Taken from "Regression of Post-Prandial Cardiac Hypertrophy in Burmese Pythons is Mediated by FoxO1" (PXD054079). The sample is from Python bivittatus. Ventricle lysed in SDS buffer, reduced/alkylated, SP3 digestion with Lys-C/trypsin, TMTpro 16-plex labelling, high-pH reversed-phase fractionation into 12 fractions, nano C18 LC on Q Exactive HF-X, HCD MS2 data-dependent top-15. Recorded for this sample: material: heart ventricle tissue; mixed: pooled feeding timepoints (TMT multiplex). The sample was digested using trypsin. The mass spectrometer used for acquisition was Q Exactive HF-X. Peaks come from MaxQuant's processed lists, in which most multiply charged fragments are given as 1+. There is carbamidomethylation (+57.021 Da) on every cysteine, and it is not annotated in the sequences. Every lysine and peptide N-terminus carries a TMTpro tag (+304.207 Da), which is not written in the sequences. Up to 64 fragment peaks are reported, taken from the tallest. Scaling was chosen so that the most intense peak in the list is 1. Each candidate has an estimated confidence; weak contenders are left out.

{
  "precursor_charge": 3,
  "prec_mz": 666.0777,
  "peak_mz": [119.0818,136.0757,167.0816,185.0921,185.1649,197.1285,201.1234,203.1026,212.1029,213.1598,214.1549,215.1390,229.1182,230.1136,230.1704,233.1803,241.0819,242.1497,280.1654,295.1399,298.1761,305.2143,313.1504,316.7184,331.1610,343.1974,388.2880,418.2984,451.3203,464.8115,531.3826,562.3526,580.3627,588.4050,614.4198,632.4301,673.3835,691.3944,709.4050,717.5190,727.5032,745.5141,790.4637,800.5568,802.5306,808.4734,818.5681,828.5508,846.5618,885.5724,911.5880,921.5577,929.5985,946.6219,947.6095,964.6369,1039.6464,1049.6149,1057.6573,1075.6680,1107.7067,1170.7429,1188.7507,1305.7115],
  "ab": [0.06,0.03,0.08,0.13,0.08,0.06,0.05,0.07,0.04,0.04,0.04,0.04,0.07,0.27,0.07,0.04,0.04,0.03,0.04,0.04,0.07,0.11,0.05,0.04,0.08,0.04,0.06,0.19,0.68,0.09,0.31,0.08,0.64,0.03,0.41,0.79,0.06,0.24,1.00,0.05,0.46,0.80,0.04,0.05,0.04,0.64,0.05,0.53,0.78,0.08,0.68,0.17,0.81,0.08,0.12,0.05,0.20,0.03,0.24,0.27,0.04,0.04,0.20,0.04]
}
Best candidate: LLTLTTQLVEEK
Chance of being right: 99%
Other possibilities: nothing close
PTMs: only the fixed ones; Calculated mass: 1995.2113 Da; Mass error: -0.0 ppm; Explained intensity: 84%; Protein match: Small ribosomal subunit protein mS27 (MRPS27, A0A9F2KVJ3); Observed mass: 1995.211 Da; Stretches of unproven order: none
Matched peaks:
| m/z | ion |
|---|---|
| 185.0921 | int(TT-H2O) |
| 185.1649 | int(LV-CO) |
| 197.1285 | int(LT-H2O) |
| 201.1234 | int(VE-CO) |
| 203.1026 | int(TT) |
| 212.1029 | int(TQ-H2O) |
| 213.1598 | int(LV) |
| 214.1549 | int(QL-CO) |
| 215.1390 | int(LT) |
| 229.1182 | int(VE) |
| 230.1136 | int(TQ) |
| 242.1497 | int(QL) |
| 305.2143 | whole tag |
| 313.1504 | int(TTQ-H2O) |
| 331.1610 | int(TTQ) |
| 343.1974 | int(TQL) |
| 418.2984 | b1 |
| 451.3203 | y1 |
| 531.3826 | b2 |
| 562.3526 | y2-H2O |
| 580.3627 | y2 |
| 614.4198 | b3-H2O |
| 632.4301 | b3 |
| 691.3944 | y3-H2O |
| 709.4050 | y3 |
| 717.5190 | a4 |
| 727.5032 | b4-H2O |
| 745.5141 | b4 |
| 790.4637 | y4-H2O |
| 808.4734 | y4 |
| 818.5681 | a5 |
| 828.5508 | b5-H2O |
| 846.5618 | b5 |
| 921.5577 | y5 |
| 929.5985 | b6-H2O |
| 947.6095 | b6 |
| 1049.6149 | y6 |
| 1057.6573 | b7-H2O |
| 1075.6680 | b7 |
| 1170.7429 | b8-H2O |
| 1188.7507 | b8 |